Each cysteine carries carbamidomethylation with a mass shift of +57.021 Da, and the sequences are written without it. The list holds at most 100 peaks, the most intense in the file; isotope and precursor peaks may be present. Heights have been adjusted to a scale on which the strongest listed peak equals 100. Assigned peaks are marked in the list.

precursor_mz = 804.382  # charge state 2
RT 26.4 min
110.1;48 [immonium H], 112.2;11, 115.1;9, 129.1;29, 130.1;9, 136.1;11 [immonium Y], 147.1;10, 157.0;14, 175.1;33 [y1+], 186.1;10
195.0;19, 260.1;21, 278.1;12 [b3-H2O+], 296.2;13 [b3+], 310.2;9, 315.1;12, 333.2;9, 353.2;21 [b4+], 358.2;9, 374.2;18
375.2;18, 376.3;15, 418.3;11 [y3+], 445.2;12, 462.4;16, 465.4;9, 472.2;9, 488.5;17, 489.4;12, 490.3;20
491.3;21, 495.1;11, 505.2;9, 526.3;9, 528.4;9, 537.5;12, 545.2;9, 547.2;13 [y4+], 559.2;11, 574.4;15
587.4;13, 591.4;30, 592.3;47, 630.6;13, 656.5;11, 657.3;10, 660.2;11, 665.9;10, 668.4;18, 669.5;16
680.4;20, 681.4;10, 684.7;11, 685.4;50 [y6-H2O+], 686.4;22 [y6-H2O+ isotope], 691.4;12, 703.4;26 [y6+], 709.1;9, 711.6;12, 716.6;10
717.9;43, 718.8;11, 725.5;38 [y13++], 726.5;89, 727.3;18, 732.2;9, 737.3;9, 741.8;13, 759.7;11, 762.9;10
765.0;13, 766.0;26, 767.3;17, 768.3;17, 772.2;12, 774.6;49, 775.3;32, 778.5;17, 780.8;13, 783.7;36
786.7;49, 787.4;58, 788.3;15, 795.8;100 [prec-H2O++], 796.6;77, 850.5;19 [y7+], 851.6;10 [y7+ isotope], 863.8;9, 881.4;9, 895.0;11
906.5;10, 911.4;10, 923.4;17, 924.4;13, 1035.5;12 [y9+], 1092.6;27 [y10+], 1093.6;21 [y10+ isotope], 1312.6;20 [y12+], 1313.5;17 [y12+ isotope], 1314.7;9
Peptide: ASHGYGGKFGVEQDR
Confidence in the match: firm
Mods: none
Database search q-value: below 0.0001
Protein: Src substrate cortactin (Cttn, Q60598)
Protein positions: 80-94
Species: Mus musculus
Observed mass: 1606.749 Da
Residues the ladder does not order: A1-S2, G7-K8, G10-V11, Q13-D14

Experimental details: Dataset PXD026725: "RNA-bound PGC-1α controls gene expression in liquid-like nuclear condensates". The analysed material came from Mus musculus. enzyme=trypsin. MS2 resolution: low (0.5 m/z tolerance).